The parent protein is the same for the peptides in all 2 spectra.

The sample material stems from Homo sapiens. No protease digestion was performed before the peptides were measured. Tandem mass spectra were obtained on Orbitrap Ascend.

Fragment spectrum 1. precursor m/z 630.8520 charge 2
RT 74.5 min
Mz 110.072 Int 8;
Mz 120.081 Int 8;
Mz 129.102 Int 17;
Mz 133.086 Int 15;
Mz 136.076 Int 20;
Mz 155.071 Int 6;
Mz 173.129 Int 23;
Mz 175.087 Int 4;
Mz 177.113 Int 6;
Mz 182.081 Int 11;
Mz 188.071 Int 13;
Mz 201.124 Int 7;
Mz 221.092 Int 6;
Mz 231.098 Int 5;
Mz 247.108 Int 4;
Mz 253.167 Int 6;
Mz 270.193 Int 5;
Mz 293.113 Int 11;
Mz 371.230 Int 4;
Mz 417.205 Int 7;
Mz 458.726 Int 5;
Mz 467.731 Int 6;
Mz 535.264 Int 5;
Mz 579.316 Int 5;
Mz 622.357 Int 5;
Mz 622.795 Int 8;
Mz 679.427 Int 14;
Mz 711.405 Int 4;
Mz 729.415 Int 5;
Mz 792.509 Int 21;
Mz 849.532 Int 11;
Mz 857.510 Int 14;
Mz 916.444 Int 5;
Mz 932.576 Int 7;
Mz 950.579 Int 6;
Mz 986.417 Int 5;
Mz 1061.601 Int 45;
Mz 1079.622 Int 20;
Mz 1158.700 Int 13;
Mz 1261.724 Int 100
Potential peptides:
* LRPIQALGTEY - 99%
Labelled peaks: y1 182.081; b2 270.193; b6 679.427; b7 792.509; b8 849.532; b9 950.579; b10 1079.622; y2-H2O 293.113; b2-NH3 253.167; b9-H2O 932.576; b10-H2O 1061.601; imm(Y) 136.076

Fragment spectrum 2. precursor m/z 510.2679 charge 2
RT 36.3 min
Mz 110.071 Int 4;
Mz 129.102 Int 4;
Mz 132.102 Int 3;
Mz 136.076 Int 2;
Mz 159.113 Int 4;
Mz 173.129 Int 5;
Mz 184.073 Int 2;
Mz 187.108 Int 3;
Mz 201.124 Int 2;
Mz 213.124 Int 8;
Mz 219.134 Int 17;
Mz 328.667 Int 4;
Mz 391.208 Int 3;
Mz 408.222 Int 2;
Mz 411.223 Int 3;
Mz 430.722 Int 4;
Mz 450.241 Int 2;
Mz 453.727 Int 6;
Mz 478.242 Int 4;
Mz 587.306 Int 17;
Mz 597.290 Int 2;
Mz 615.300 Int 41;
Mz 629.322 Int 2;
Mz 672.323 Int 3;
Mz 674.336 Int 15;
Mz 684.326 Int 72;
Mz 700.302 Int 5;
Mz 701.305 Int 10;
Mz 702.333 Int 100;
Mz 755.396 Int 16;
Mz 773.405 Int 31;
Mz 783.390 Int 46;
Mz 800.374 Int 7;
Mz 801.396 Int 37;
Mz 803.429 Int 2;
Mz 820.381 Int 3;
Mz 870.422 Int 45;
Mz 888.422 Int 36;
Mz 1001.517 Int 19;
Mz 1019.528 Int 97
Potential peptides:
* RAYSHSVSL - 99%
Labelled peaks: y1 132.102; y2 219.134; y6 629.322; b3 391.208; b4 478.242; b5 615.300; b6 702.333; b7 801.396; b8 888.422; y2-H2O 201.124; b5-H2O 597.290; b6-H2O 684.326; b7-H2O 783.390; b8-H2O 870.422; a5 587.306; a6 674.336; a7 773.405; precursor 1019.528; internal SV-CO 159.113; internal SV 187.108; imm(H) 110.071; imm(Y) 136.076

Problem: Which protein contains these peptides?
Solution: IgGFc-binding protein (FCGBP, Q9Y6R7).